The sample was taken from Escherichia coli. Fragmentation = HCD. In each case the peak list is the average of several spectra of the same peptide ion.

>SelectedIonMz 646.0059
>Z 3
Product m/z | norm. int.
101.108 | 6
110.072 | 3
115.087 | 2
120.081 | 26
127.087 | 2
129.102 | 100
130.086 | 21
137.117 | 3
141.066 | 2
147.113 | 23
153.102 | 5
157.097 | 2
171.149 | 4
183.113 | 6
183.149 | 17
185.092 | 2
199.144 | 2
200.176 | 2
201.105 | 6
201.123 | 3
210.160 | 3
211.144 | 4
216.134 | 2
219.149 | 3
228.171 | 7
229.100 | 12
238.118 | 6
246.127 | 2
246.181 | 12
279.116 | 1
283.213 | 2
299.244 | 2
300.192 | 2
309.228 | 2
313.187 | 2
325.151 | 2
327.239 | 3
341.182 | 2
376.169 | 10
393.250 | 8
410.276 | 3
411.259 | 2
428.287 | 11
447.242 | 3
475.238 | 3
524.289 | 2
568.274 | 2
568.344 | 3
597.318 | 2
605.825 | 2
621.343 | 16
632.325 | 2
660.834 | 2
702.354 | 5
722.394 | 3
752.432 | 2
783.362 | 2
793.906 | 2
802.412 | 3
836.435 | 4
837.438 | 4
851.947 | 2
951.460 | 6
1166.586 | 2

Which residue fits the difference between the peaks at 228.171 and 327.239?
The step is 99.068; valine (V) has residue mass 99.068 and matches it.

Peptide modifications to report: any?
Yes, specifically carbamidomethylation on T5.

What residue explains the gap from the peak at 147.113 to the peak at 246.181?
The separation is 99.068, consistent with valine (V) at residue mass 99.068.

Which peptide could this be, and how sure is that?
KVVMT[+57.0215]GPSKDNTPMFVK - 0.99

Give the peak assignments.
- y1-H2O, 129.10
- imm F, 120.08
- y1, 147.11
- y1-NH3, 130.09
- y5, 621.34
- y2, 246.18
- int. PMF, 376.17
- y3, 393.25
- b2, 228.17
- y8, 951.46
- a1, 101.11
- y7 iso1, 837.44
- b2-NH3, 211.14
- y7, 836.44
- b2-H2O, 210.16
- int. PMFV, 475.24
- b3, 327.24
- y6, 722.39
- b3-H2O, 309.23
- y4, 524.29
- a2, 200.18
- y10, 1166.59
- int. PSK, 313.19
- y12 2+, 660.83
- a3, 299.24
- y11 2+, 632.33

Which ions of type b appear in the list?
b2 and b3.

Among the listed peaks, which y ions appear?
y1, y2, y3, y4, y5, y6, y7, y8, y10, y11 and y12.